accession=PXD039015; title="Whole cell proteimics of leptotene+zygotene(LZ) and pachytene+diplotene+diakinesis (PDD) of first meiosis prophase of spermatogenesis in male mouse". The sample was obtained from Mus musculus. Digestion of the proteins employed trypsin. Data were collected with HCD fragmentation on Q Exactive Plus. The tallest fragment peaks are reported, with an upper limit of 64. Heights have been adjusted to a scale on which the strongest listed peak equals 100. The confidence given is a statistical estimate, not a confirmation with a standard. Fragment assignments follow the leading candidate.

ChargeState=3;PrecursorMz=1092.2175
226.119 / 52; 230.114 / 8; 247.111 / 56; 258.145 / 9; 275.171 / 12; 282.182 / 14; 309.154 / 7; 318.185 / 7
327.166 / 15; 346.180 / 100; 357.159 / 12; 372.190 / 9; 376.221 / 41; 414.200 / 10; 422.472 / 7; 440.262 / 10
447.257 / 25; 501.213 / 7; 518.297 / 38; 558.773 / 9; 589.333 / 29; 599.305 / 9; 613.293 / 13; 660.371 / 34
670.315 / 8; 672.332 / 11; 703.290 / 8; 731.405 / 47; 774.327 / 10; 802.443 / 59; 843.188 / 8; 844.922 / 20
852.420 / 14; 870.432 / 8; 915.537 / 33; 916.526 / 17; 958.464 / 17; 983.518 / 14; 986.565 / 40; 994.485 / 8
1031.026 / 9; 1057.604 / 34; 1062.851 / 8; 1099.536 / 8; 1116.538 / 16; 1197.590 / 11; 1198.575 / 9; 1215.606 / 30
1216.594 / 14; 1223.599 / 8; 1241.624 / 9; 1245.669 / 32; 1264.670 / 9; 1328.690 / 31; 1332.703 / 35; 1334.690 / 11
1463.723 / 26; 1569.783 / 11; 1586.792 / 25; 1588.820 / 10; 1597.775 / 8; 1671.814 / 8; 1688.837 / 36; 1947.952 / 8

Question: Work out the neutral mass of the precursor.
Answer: Take the m/z, subtract 1.00728, multiply what remains by 3, and you get 3273.631 Da.

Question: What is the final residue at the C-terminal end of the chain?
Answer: Lysine (K)

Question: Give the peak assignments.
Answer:
  275.171 y2+ +QK
  376.221 y3+ +T
  447.257 y4+ +A
  518.297 y5+ +A
  589.333 y6+ +A
  660.371 y7+ +A
  731.405 y8+ +A
  802.443 y9+ +A
  915.537 y10+ +L
  986.565 y11+ +A
  1057.604 y12+ +A
  1245.669 y14+ +GM
  1332.703 y15+ +S
  1463.723 y16+ +M
  1688.837 y18+ +PQ
  844.922 y18++
  247.111 b2+ +M(+15.99)V
  346.180 b3+ +V
  672.332 b6+ +PTQ
  958.464 b9+ +SAQ
  1116.538 b11+ +GT
  1215.606 b12+ +V
  1328.690 b13+ +I
  1586.792 b16+ +GSN
  258.145 y2-NH3+
  1671.814 y18-NH3+
  282.182 b3-CH4SO+
  1197.590 b12-H2O+
  1198.575 b12-NH3+
  1569.783 b16-NH3+
  318.185 a3+
  226.119 int(PQ)
  230.114 int(TQ)
  309.154 int(PTQ-H2O)
  327.166 int(PTQ)
  357.159 int(PQM)
  372.190 int(IGSN)
  414.200 int(PTQS)
  501.213 int(PQMSG)
  613.293 int(PTQSAQ)

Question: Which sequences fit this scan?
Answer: M(+15.99)VVPTQSAQGTVIGSNPQMSGMAALAAAAAATQK
Chance of being right: 99%

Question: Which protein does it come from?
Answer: Host cell factor 1 (Hcfc1, Q61191), residues 525 to 558.

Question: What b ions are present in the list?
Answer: b2, b3, b6, b9, b11, b12, b13 and b16.

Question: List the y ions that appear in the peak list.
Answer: y2, y3, y4, y5, y6, y7, y8, y9, y10, y11, y12, y14, y15, y16 and y18.